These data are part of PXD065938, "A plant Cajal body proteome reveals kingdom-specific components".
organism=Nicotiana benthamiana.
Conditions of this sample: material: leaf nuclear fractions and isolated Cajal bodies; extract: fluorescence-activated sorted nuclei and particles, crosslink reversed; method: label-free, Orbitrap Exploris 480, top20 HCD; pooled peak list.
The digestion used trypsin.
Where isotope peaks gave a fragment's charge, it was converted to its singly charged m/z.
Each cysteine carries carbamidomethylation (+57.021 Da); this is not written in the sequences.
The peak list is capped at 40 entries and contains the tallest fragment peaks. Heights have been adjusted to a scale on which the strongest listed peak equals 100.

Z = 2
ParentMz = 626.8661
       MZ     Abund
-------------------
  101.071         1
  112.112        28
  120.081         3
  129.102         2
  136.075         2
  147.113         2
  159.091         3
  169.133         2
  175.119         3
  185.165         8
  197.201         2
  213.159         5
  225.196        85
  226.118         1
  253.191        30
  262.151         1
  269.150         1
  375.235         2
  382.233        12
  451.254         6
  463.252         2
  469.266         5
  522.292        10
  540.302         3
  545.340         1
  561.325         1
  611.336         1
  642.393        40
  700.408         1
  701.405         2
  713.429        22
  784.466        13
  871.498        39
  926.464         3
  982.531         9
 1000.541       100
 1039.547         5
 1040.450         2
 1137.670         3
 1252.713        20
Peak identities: a1 (112.112), y1 (175.119), a2 (225.196), internal APG (226.118), b2 (253.191), y2 (262.151), y3 (375.235), b3 (382.233), b4-H2O (451.254), b4 (469.266), b5-H2O (522.292), b5 (540.302), y5 (545.340), b6 (611.336), y6 (642.393), y7 (713.429), y8 (784.466), y9 (871.498), y10-H2O (982.531), y10 (1000.541)
Best candidate: [+26.0157]-LIESAAPGIISR, probable
Monoisotopic mass: 1251.7187 Da | Mass error: -0.8 ppm | Intensity explained: 85% | Cleavages seen: 9 of 11 | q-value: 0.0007 | Measured neutral mass: 1251.718 Da | Residues whose order the peaks leave open: L1-I2, G8-I9